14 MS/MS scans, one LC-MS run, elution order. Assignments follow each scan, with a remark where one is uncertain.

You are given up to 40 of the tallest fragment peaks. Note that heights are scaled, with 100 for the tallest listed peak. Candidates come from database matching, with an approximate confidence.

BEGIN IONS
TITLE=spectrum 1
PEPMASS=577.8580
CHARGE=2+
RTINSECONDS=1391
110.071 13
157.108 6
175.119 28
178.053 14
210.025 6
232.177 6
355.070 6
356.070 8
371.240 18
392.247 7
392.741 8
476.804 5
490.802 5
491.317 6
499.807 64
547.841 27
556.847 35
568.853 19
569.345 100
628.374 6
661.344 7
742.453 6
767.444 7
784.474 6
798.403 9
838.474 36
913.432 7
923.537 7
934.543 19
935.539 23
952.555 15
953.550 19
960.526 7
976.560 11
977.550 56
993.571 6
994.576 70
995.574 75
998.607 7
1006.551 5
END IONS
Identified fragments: [(175.12, "y1 +R"), (371.24, "y3 +PV"), (392.25, "b1 +(+304.21)-S"), (491.32, "b2 +V"), (628.37, "b3 +H"), (784.47, "b4 +R"), (392.74, "b4^2+"), (490.80, "b6^2+ +PV"), (157.11, "y1-H2O"), (767.44, "b4-NH3"), (568.85, "p-H2O^2+"), (569.35, "p-NH3^2+"), (110.07, "Imm-H")]
Interpretation: (+304.21)-SVHRPVR (confidence 40%)

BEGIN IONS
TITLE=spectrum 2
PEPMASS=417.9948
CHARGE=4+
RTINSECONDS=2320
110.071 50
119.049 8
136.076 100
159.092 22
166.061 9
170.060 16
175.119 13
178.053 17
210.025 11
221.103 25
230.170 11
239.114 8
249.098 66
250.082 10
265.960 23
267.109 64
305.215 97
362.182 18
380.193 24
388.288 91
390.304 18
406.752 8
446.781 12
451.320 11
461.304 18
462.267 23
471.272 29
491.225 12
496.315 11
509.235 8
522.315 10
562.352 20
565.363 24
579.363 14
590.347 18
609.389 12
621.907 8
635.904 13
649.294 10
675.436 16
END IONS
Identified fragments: [(565.36, "y2 +K(+304.21)N"), (267.11, "b2 +EH"), (380.19, "b3 +I"), (509.24, "b4 +E"), (471.27, "b5^2+ +K(+304.21)"), (249.10, "b2-H2O"), (362.18, "b3-H2O"), (491.23, "b4-H2O"), (462.27, "b5-H2O^2+"), (239.11, "a2"), (562.35, "internal EK(+304.21)"), (675.44, "internal IEK(+304.21)"), (110.07, "Imm-H"), (136.08, "Imm-Y"), (305.22, "tag ion")]
Interpretation: EHIEK(+304.21)YK(+304.21)N (confidence 99%)
Mods: a TMTpro tag on K5 and a TMTpro tag on K7
Formula: C63[13C]14H123N15[15N]4O21
Monoisotopic mass: 1667.9492 Da
Intensity explained: 57%
Backbone bonds with an ion: 5 of 7
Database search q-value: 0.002

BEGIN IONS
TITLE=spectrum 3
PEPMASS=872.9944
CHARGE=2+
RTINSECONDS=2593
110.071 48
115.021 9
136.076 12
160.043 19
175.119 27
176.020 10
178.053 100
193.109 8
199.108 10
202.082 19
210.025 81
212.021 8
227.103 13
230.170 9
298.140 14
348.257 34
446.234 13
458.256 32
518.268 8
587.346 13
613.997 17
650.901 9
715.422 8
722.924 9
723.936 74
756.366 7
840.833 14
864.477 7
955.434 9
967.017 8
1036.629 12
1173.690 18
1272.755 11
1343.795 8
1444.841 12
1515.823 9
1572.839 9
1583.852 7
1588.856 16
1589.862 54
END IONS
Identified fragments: [(175.12, "y1 +R"), (1036.63, "y6"), (1173.69, "y7 +H"), (587.35, "y7^2+"), (1272.76, "y8 +V"), (1343.80, "y9 +A"), (1444.84, "y10 +T"), (722.92, "y10^2+"), (202.08, "b2 +SN"), (864.48, "p-NH3^2+"), (110.07, "Imm-H")]
Interpretation: SNVTAVHK(+304.21)ANIMR (confidence 99%)
Mods: a TMTpro tag on K8
Formula: C68[13C]7H130N22[15N]2O21S
Monoisotopic mass: 1743.9739 Da
Intensity explained: 23%
Backbone bonds with an ion: 7 of 12
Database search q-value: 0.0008

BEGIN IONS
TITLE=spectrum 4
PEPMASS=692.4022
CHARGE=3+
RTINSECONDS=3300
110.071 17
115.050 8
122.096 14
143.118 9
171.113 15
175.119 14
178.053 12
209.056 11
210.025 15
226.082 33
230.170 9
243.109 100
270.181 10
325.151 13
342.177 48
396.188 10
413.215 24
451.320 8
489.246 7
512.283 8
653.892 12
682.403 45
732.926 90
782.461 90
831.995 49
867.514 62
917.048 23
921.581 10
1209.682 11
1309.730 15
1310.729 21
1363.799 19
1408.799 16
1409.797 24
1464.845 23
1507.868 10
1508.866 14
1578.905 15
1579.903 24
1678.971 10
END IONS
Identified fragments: [(175.12, "y1 +R"), (921.58, "y6"), (653.89, "y11^2+"), (1363.80, "y12 +G"), (682.40, "y12^2+"), (1464.85, "y13 +T"), (732.93, "y13^2+"), (782.46, "y14^2+ +V"), (832.00, "y15^2+ +V"), (867.51, "y16^2+ +A"), (917.05, "y17^2+ +V"), (243.11, "b2 +NQ"), (342.18, "b3 +V"), (413.22, "b4 +A"), (512.28, "b5 +V"), (226.08, "b2-NH3"), (325.15, "b3-NH3"), (396.19, "b4-NH3"), (115.05, "internal GG"), (143.12, "internal VA-CO"), (171.11, "internal VA"), (270.18, "internal VAV")]
Interpretation: NQVAVVTGGGTGIGK(+304.21)AVSR (confidence 99%)
Mods: a TMTpro tag on K15
Formula: C82[13C]7H156N26[15N]2O28
Monoisotopic mass: 2074.1819 Da
Intensity explained: 74%
Backbone bonds with an ion: 9 of 18
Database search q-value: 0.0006

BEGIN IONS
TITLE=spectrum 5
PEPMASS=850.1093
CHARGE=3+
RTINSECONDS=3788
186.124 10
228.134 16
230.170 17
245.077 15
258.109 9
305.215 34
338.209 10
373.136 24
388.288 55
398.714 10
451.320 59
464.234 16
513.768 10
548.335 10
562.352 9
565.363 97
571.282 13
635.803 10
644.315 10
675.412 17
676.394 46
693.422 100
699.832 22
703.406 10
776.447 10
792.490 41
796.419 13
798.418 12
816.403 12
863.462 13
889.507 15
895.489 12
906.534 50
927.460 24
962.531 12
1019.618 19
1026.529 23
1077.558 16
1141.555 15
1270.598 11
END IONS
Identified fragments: [(451.32, "y1 +K(+304.21)"), (565.36, "y2 +N"), (693.42, "y3 +Q"), (792.49, "y4 +V"), (906.53, "y5 +N"), (1019.62, "y6 +L"), (798.42, "b4"), (927.46, "b5 +E"), (464.23, "b5^2+"), (1026.53, "b6 +V"), (513.77, "b6^2+"), (1141.56, "b7 +D"), (571.28, "b7^2+"), (1270.60, "b8 +E"), (635.80, "b8^2+"), (699.83, "b9^2+ +Q"), (548.34, "y2-NH3"), (675.41, "y3-H2O"), (676.39, "y3-NH3"), (889.51, "y5-NH3"), (863.46, "b5-CH4SO"), (962.53, "b6-CH4SO"), (1077.56, "b7-CH4SO"), (228.13, "internal LN"), (245.08, "internal DE"), (258.11, "internal EQ"), (373.14, "internal DEQ"), (562.35, "internal K(+304.21)E"), (776.45, "internal K(+304.21)EVD"), (305.22, "tag ion")]
Interpretation: M(+15.99)SMK(+304.21)EVDEQMLNVQNK(+304.21) (confidence 70%) / MSM(+15.99)K(+304.21)EVDEQMLNVQNK(+304.21) (confidence 30%)
These differ only in where the modification sits.

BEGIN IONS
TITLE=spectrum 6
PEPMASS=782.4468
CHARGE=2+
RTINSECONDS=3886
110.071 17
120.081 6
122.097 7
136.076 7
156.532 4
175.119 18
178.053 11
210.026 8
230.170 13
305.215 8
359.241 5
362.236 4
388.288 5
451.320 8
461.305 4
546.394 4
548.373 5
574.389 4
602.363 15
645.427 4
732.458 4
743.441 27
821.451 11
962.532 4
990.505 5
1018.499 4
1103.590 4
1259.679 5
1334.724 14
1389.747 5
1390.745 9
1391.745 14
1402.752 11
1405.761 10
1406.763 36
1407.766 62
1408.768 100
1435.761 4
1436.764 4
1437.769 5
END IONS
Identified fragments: [(175.12, "y1 +R"), (359.24, "y3 +LA"), (743.44, "y7"), (1018.50, "y9 +C(+57.02)D"), (546.39, "b2 +K(+304.21)I"), (821.45, "b4 +C(+57.02)D"), (305.22, "tag ion")]
Interpretation: K(+304.21)IC(+57.02)DIAAELAR (confidence 45%) / (+304.21)-KIC(+57.02)DIAAELAR (confidence 15%)
These differ only in where the modification sits.

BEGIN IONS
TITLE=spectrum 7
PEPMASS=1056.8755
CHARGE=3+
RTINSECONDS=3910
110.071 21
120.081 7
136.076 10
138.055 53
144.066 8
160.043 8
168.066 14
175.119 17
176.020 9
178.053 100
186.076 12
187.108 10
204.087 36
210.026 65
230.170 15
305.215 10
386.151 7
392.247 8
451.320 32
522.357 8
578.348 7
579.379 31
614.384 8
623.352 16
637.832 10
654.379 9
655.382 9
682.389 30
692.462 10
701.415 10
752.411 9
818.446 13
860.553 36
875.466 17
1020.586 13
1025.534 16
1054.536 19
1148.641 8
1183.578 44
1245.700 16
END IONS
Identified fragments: [(451.32, "y1 +K(+304.21)"), (522.36, "y2 +A"), (579.38, "y3 +G"), (692.46, "y4 +L"), (860.55, "y6 +PA"), (1020.59, "y7 +C(+57.02)"), (1148.64, "y9 +GA"), (1245.70, "y10 +P"), (623.35, "y10^2+"), (392.25, "b1 +(+304.21)-S"), (578.35, "b3 +VS"), (752.41, "b5 +SS"), (1054.54, "b9"), (1183.58, "b10 +E"), (386.15, "internal PGAC(+57.02)"), (305.22, "tag ion")]
Interpretation: (+304.21)-SVSSSSSGAEPSALGGGGGSPGAC(+57.02)PALGAK(+304.21) (confidence 90%)
Mods: a TMTpro tag on the N-terminus, carbamidomethylation on C24 and a TMTpro tag on K30
Formula: C119[13C]14H220N34[15N]4O48S
Monoisotopic mass: 3167.6014 Da
Intensity explained: 35%
Backbone bonds with an ion: 13 of 29
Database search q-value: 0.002

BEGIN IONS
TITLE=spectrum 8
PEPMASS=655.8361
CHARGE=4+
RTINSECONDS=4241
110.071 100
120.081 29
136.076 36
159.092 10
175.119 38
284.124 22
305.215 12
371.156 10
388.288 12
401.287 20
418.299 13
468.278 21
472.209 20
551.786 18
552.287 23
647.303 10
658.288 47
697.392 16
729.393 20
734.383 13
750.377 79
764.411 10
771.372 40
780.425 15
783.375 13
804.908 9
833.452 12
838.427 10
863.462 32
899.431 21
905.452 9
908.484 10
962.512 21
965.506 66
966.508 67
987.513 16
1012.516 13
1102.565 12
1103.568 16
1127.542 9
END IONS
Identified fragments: [(175.12, "y1 +R"), (472.21, "y3 +C(+57.02)H"), (658.29, "y4 +W"), (771.37, "y5 +L"), (899.43, "y6 +Q"), (1012.52, "y7 +L"), (1127.54, "y8 +D"), (987.51, "y13^2+"), (647.30, "b6"), (804.91, "b12^2+"), (284.12, "internal PAD"), (371.16, "internal PADS"), (764.41, "internal SK(+304.21)ED"), (962.51, "internal PTSK(+304.21)ED"), (110.07, "Imm-H"), (136.08, "Imm-Y"), (159.09, "Imm-W"), (305.22, "tag ion")]
Interpretation: YPADSLPTSK(+304.21)EDLQLWC(+57.02)HR (confidence 90%)
Mods: a TMTpro tag on K10 and carbamidomethylation on C17
Formula: C110[13C]7H179N29[15N]2O35S
Monoisotopic mass: 2619.3076 Da
Intensity explained: 46%
Backbone bonds with an ion: 8 of 18
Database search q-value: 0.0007

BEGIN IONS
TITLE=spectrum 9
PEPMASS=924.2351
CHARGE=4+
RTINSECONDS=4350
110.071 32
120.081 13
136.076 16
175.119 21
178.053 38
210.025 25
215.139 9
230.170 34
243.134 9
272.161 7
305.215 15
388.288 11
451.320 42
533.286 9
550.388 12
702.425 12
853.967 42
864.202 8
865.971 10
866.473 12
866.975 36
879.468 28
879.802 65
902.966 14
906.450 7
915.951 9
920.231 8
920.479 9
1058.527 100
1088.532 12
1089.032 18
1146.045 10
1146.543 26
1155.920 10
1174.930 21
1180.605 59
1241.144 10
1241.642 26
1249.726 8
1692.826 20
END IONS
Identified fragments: [(451.32, "y1 +K(+304.21)"), (550.39, "y2 +V"), (702.43, "y6^2+"), (865.97, "y9^2+ +PDD"), (879.47, "y16^3+"), (243.13, "b2 +LE"), (1058.53, "b9"), (1088.53, "b18^2+"), (1146.05, "b19^2+ +D"), (215.14, "a2"), (120.08, "Imm-F"), (136.08, "Imm-Y"), (305.22, "tag ion"), (866.47, "y9^2+ iso1"), (879.80, "y16^3+ iso1"), (1089.03, "b18^2+ iso1"), (1146.54, "b19^2+ iso1")]
Interpretation: LEAQTRPFDIRTEC(+57.02)FVPDDK(+304.21)EEYVK(+304.21) (confidence 90%)
Mods: carbamidomethylation on C14, a TMTpro tag on K20 and a TMTpro tag on K25
Formula: C152[13C]14H259N37[15N]4O51S
Monoisotopic mass: 3692.9005 Da
Intensity explained: 47%
Backbone bonds with an ion: 7 of 24
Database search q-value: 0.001

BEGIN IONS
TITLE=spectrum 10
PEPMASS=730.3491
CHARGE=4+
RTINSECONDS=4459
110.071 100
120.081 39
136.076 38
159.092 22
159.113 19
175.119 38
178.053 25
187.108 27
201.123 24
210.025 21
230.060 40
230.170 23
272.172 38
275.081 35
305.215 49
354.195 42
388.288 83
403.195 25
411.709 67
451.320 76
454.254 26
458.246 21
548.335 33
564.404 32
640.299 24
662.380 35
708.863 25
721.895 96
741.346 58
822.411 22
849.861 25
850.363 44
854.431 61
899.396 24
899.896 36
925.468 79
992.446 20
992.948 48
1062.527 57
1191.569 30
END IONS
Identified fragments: [(175.12, "y1 +R"), (272.17, "y2 +P"), (640.30, "y5 +AC(+57.02)H"), (741.35, "y6 +T"), (854.43, "y7 +L"), (925.47, "y8 +A"), (1062.53, "y9 +H"), (1191.57, "y10 +E"), (849.86, "y14^2+"), (899.40, "y15^2+ +V"), (992.45, "y17^2+ +SV"), (275.08, "b2 +C(+57.02)N"), (354.20, "b3^2+ +K(+304.21)"), (822.41, "b4 +D"), (411.71, "b4^2+"), (403.20, "b4-NH3^2+"), (159.11, "internal SV-CO"), (187.11, "internal SV"), (201.12, "internal LS"), (548.34, "internal K(+304.21)D"), (662.38, "internal NK(+304.21)D"), (110.07, "Imm-H"), (305.22, "tag ion"), (850.36, "y14^2+ iso1"), (899.90, "y15^2+ iso1"), (992.95, "y17^2+ iso1")]
Interpretation: C(+57.02)NK(+304.21)DLSVVTDC(+57.02)MEHALTAC(+57.02)HPR (confidence 99%)
Mods: carbamidomethylation on C1, a TMTpro tag on K3, carbamidomethylation on C11 and carbamidomethylation on C19
Formula: C113[13C]7H197N35[15N]2O39S4
Monoisotopic mass: 2917.3628 Da
Intensity explained: 65%
Backbone bonds with an ion: 14 of 21
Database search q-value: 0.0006

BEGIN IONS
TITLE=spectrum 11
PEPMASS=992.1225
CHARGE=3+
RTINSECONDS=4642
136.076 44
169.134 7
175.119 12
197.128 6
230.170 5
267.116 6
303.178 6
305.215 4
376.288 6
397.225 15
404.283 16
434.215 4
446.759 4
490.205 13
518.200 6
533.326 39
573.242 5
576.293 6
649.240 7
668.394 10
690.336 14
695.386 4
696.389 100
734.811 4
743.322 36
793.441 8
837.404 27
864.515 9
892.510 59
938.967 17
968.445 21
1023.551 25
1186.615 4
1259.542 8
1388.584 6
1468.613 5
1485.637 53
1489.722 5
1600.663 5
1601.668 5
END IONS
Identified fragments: no ion series assigned
Interpretation: unidentified

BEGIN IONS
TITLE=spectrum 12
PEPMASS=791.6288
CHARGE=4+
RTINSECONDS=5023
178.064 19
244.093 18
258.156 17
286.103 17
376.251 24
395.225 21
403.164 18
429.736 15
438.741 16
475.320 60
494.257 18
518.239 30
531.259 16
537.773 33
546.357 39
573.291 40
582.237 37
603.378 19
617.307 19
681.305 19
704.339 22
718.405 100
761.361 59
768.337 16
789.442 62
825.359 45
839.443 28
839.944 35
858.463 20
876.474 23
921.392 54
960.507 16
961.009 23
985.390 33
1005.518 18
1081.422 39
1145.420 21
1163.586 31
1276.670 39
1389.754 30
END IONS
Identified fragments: [(582.24, "y4"), (681.31, "y5 +V"), (768.34, "y6 +S"), (825.36, "y7 +G"), (985.39, "y8 +C(+57.02)"), (1145.42, "y9 +C(+57.02)"), (839.44, "b14^2+"), (960.51, "b16^2+ +IE"), (258.16, "y2-CH4SO"), (518.24, "y4-CH4SO"), (617.31, "y5-CH4SO"), (704.34, "y6-CH4SO"), (761.36, "y7-CH4SO"), (921.39, "y8-CH4SO"), (1081.42, "y9-CH4SO"), (839.94, "b14^2+ iso1"), (961.01, "b16^2+ iso1")]
Interpretation: AVAGDASESALLK(+304.21)C(+57.02)IEVC(+57.02)C(+57.02)GSVMEM(+15.99)R (confidence 60%) / AVAGDASESALLK(+304.21)C(+57.02)IEVC(+57.02)C(+57.02)GSVM(+15.99)EMR (confidence 30%)
These differ only in where the modification sits.

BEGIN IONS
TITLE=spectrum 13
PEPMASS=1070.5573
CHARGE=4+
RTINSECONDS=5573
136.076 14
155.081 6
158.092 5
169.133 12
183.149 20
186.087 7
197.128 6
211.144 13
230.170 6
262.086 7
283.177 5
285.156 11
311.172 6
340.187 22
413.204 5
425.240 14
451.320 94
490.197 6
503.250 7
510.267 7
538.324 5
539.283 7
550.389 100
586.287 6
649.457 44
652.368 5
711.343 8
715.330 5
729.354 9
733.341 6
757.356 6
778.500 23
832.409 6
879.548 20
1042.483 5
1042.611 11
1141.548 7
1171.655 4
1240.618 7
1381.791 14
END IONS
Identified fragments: [(451.32, "y1 +K(+304.21)"), (550.39, "y2 +V"), (649.46, "y3 +V"), (778.50, "y4 +E"), (879.55, "y5 +T"), (1042.61, "y6 +Y"), (1171.66, "y7 +E"), (1381.79, "y9 +PL"), (186.09, "b2 +NA"), (285.16, "b3 +V"), (729.35, "b8"), (1042.48, "b11 +PSE"), (1141.55, "b12 +V"), (1240.62, "b13 +V"), (510.27, "b6-H2O"), (711.34, "b8-H2O"), (158.09, "a2"), (155.08, "internal GP"), (169.13, "internal PV-CO"), (183.15, "internal PI-CO"), (197.13, "internal PV"), (211.14, "internal PI"), (262.09, "internal TC(+57.02)"), (311.17, "internal GGPV"), (340.19, "internal PLE"), (413.20, "internal PSEV"), (425.24, "internal PVID"), (490.20, "internal TC(+57.02)ID"), (503.25, "internal PLEY"), (538.32, "internal PVIDL"), (733.34, "internal PLEYTE"), (136.08, "Imm-Y")]
Interpretation: NAVGSVSNPSEVVGPITC(+57.02)IDSYGGPVIDLPLEYTEVVK(+304.21) (confidence 90%)
Mods: carbamidomethylation on C18 and a TMTpro tag on K38
Formula: C184[13C]7H305N43[15N]2O63S
Monoisotopic mass: 4278.1942 Da
Intensity explained: 92%
Backbone bonds with an ion: 14 of 37
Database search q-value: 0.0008

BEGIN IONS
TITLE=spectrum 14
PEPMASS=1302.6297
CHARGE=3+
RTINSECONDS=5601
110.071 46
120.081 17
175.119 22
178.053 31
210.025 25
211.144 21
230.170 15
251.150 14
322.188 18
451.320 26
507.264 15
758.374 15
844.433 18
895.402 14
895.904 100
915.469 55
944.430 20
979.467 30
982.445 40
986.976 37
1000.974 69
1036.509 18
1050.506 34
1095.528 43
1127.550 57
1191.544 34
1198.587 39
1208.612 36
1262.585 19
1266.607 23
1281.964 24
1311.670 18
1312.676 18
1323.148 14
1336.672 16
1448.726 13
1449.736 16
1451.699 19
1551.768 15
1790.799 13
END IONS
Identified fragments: [(175.12, "y1 +R"), (322.19, "y2 +F"), (979.47, "y9"), (1191.54, "y11 +PD"), (1262.59, "y12 +A"), (982.45, "b5"), (1095.53, "b6 +L"), (1208.61, "b7 +L"), (1336.67, "b8 +Q"), (1451.70, "b9 +D"), (110.07, "Imm-H"), (120.08, "Imm-F")]
Interpretation: (+304.21)-SW(+31.99)NEELLQDVC(+57.02)AGLAEELHLAPDAP(+15.99)GGMVEFR (confidence 25%) / (+304.21)-SW(+31.99)NEELLQDVC(+57.02)AGLAEELHLAPDAPGGM(+15.99)VEFR (confidence 15%)
These differ only in where the modification sits.

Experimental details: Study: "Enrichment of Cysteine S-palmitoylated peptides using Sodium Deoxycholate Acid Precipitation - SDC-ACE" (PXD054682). The study covers Acyrthosiphon pisum and Mus musculus. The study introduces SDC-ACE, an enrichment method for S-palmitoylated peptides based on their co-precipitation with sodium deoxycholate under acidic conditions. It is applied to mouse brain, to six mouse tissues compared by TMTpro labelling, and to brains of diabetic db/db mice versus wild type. Carbonate membrane enrichment, NEM blocking of free cysteines, Lys-C/trypsin digestion, TMTpro labelling, SDC acid precipitation, DTT de-palmitoylation and iodoacetamide alkylation, high-pH RP fractionation into 20 fractions; nanoLC C18, Orbitrap Exploris 480, HCD. Recorded for this sample: material: tissue membrane protein fraction (pooled TMT mix of six tissues); tmt channels: kidney, heart, brain, liver, brown adipose tissue, white adipose tissue (2 replicates each), tissue mixture; extract: SDC-ACE enriched de-palmitoylated peptides; method: TMTpro labelling, high pH RP fractionation, Orbitrap Exploris 480, HCD; fraction: high pH fraction 04. The protease used was trypsin. Acquired with HCD fragmentation.